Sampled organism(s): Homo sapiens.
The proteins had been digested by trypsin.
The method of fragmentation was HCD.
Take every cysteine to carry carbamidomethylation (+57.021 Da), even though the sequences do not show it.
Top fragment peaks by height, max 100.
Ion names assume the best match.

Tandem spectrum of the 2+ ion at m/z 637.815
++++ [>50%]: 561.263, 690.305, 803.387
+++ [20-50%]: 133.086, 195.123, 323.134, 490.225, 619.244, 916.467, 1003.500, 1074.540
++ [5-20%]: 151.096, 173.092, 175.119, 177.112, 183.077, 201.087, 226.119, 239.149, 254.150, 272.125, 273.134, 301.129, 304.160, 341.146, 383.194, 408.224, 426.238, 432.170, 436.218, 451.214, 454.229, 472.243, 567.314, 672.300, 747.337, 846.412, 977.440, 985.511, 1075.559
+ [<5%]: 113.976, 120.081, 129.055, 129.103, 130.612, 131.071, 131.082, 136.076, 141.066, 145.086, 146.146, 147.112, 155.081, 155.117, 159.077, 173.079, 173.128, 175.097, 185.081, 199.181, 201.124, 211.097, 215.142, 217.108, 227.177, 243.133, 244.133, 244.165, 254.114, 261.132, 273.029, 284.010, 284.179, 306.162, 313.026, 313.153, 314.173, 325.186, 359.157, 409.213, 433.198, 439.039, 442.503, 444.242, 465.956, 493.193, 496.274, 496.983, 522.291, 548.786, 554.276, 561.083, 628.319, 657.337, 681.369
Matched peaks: y1 at 175.119; y2 at 304.160; y3 at 433.198; y4 at 490.225; y5 at 561.263; y6 at 690.305; y7 at 803.387; y8 at 916.467; y9 at 1003.500; y10 at 1074.540; b2 at 201.087; b3 at 272.125; b4 at 359.157; b5 at 472.243; y6-H2O at 672.300; y9-H2O at 985.511; b2-H2O at 183.077; b3-H2O at 254.114; b4-H2O at 341.146; b5-H2O at 454.229; b6-H2O at 567.314; a2 at 173.092; a3 at 244.133; a5 at 444.242; AS-CO internal at 131.082; AS-H2O internal at 141.066; AS internal at 159.077; SL-CO internal at 173.128; LL-CO internal at 199.181; SL internal at 201.124; LL internal at 227.177; LE internal at 243.133; LEA internal at 314.173
Matches:
1. EAASLLEAGEER (confidence 99%)
Elemental formula: C52H87N15O22 | Monoisotopic mass: 1273.6150 Da | Matched intensity: 58% | Bonds covered: 10 of 11 | Protein: Menin (MEN1, O00255) | Position in protein: 378-389 | Organism: Homo sapiens | Observed mass: 1273.615 Da | Order not shown by the fragments: E1-A2